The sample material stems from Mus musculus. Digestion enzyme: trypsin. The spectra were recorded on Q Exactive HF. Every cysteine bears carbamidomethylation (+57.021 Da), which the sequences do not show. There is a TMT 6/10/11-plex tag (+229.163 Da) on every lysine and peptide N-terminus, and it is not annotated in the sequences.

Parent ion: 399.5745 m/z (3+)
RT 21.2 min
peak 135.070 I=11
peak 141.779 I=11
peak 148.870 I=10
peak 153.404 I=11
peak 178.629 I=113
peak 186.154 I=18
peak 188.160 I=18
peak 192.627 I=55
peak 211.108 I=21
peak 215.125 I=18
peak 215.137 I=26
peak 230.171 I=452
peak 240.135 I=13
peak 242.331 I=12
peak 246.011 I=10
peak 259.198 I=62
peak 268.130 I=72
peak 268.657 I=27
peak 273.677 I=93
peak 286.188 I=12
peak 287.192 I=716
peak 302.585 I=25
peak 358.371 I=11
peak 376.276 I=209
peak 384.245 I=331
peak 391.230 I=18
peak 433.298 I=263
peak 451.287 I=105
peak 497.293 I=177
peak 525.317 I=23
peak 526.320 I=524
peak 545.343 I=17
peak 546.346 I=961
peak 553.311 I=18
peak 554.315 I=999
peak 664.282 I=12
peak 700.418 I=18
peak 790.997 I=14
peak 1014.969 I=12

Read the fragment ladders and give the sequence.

Precursor m/z 399.5745, charge 3+, neutral mass 1195.702 Da.

The y series goes from the C-terminus, and its starting value is water plus a proton (19.018):
y1 376.276: +357.258 = K(+229.16)
y2 433.298: +57.022 = G
y3 546.346: +113.048 = P(+15.99)
y5 700.418: +154.072 = perhaps G + P (order unknown)
Between the last y ion and the whole peptide (MH+): 496.29 = a gap, left open

b ions in order from the N-terminus, measured from a proton (1.007):
b1 287.192: +286.185 = G with the terminal +229.16
b2 384.245: +97.053 = P
b3 497.293: +113.048 = P(+15.99)
b4 554.315: +57.022 = G

Given the precursor mass, the b ion at 554.315 and the y ion at 546.346 break bonds that are 97.06 apart: P

Spectrum assigned to GPP[+15.9949]GPP[+15.9949]GK (calc. 1195.697 Da).

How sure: good, 90%
Matched peaks:
- 376.276: y(1)+
- 433.298: y(2)+
- 546.346: y(3)+
- 273.677: y(3)++
- 700.418: y(5)+
- 287.192: b(1)+
- 384.245: b(2)+
- 497.293: b(3)+
- 554.315: b(4)+
- 259.198: a(1)+
- 526.320: a(4)+
- 211.108: int(PP[+15.9949])
- 268.130: int(PP[+15.9949]G)
- 230.171: whole tag